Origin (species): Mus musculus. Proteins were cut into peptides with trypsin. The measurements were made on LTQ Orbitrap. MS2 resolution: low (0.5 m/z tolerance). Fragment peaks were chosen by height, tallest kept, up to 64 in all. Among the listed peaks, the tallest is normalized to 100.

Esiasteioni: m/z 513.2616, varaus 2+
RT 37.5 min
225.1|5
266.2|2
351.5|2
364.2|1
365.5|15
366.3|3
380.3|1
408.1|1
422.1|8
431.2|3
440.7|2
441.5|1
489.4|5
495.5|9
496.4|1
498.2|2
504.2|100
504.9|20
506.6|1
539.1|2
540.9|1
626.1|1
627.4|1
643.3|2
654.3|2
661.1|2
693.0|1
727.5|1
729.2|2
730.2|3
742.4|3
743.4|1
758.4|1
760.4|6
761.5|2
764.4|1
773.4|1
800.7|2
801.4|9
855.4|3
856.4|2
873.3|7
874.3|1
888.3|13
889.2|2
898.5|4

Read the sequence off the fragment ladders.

Given a precursor m/z of 513.2616 and a charge of 2+, the neutral mass equals 1024.509 Da.

Beginning at water plus a proton (19.018), read the y ions from the C-terminus:
y2 266.2: +247.2 = a gap consistent with C(+57.02) + S
y3 365.5: +99.3 = V
y 801.4: +435.9 = residues left unassigned
y 888.3: +86.9 = S
MH+ - last y ion: 137.2 = H

b ladder (N-terminus first), start = proton (1.007):
b2 225.1: +224.1 = a gap consistent with H + S
b 760.4: +535.3 = residues left unassigned
b 873.3: +112.9 = L/I
What remains between the final b ion and the whole peptide (MH+, less water)? 134.2 = residues left unassigned

The steps fix HS[gap 435.9]VL[gap 134.2], where a mass stands for residues that they leave open. Leu and Ile weigh the same, so both are written L.

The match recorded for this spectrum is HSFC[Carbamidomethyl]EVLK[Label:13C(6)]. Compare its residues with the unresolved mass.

435.9 = FC[Carbamidomethyl]E (calculated 436.142)
134.2 = K[Label:13C(6)] (calculated 134.115)
Its calculated mass is 1024.511 Da, and the precursor gives 1024.509.

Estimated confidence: 99%
Peak labels: 266.2 y2; 365.5 y3; 801.4 y6; 888.3 y7; 225.1 b2; 760.4 b6; 873.3 b7; 742.4 b6-H2O; 855.4 b7-H2O; 504.2 precursor-H2O++; 743.4 b6-H2O iso1; 761.5 b6 iso1; 856.4 b7-H2O iso1; 874.3 b7 iso1; 889.2 y7 iso1